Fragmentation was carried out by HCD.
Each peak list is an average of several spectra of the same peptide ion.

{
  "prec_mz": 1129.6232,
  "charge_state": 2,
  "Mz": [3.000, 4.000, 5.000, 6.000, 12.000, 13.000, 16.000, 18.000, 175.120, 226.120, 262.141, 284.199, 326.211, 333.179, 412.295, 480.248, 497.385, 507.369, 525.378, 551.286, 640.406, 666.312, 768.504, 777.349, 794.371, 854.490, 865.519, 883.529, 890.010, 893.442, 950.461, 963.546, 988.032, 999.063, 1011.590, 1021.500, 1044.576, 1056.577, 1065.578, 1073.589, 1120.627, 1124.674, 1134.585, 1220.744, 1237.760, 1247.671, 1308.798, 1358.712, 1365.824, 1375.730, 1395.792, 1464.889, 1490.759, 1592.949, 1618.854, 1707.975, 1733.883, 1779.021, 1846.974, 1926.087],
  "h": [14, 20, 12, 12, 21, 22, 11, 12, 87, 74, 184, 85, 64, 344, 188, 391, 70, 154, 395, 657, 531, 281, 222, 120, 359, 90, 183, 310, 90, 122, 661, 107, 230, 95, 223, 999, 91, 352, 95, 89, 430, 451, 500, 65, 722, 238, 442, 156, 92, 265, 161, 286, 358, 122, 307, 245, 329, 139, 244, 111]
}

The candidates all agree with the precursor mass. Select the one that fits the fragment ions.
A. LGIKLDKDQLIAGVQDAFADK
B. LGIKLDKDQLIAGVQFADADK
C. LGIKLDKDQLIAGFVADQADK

Answer: A (LGIKLDKDQLIAGVQDAFADK). The counts of b and y ions that match are 39 for A, 33 for B and 29 for C.

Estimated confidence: confident
Labelled peaks:
| m/z | ion |
|---|---|
| 262.14 | y2 |
| 284.20 | b3 |
| 333.18 | y3 |
| 412.30 | b4 |
| 480.25 | y4 |
| 497.39 | a5 |
| 507.37 | b5-H2O |
| 525.38 | b5 |
| 551.29 | y5 |
| 640.41 | b6 |
| 666.31 | y6 |
| 768.50 | b7 |
| 777.35 | y7-NH3 |
| 794.37 | y7 |
| 854.49 | b16++ |
| 865.52 | b8-H2O |
| 883.53 | b8 |
| 890.01 | b17++ |
| 893.44 | y8 |
| 950.46 | y9 |
| 963.55 | b18++ |
| 988.03 | y18++ |
| 999.06 | b19++ |
| 1011.59 | b9 |
| 1021.50 | y10 |
| 1044.58 | y19++ |
| 1056.58 | b20++ |
| 1120.63 | p-H2O++ |
| 1124.67 | b10 |
| 1134.59 | y11 |
| 1237.76 | b11 |
| 1247.67 | y12 |
| 1308.80 | b12 |
| 1358.71 | y13-NH3 |
| 1365.82 | b13 |
| 1375.73 | y13 |
| 1464.89 | b14 |
| 1490.76 | y14 |
| 1592.95 | b15 |
| 1618.85 | y15 |
| 1707.98 | b16 |
| 1733.88 | y16 |
| 1779.02 | b17 |
| 1846.97 | y17 |
| 1926.09 | b18 |